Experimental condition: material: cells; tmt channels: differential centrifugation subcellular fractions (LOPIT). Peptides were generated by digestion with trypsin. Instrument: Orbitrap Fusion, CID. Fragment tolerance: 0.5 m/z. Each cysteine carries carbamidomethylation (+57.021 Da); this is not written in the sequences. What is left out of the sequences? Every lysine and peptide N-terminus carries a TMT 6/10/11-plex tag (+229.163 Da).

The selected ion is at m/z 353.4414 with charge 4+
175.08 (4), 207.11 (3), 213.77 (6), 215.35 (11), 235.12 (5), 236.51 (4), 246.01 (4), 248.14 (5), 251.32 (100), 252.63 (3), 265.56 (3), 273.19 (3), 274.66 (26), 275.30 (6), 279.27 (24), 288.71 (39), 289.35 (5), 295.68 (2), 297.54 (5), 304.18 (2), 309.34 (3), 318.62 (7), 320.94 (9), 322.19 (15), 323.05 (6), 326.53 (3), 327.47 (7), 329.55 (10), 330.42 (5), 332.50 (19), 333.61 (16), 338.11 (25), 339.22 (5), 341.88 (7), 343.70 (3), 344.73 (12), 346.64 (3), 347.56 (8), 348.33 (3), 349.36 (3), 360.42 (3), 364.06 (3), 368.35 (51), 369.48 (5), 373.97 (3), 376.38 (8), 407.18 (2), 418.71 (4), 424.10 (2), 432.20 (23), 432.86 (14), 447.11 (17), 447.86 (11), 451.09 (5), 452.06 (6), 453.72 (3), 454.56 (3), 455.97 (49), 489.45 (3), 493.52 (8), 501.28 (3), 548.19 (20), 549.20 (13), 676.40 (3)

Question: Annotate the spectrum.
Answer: 251.32 is b2++; 368.35 is b4++; 455.97 is y7++; 288.71 is b5+++; 274.66 is y4++; 432.20 is b5++; 548.19 is y4; 322.19 is y2; 320.94 is b6+++; 175.08 is y1; 501.28 is b2; 676.40 is y5

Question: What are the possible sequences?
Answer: RDPHQPEFR (confidence 98%)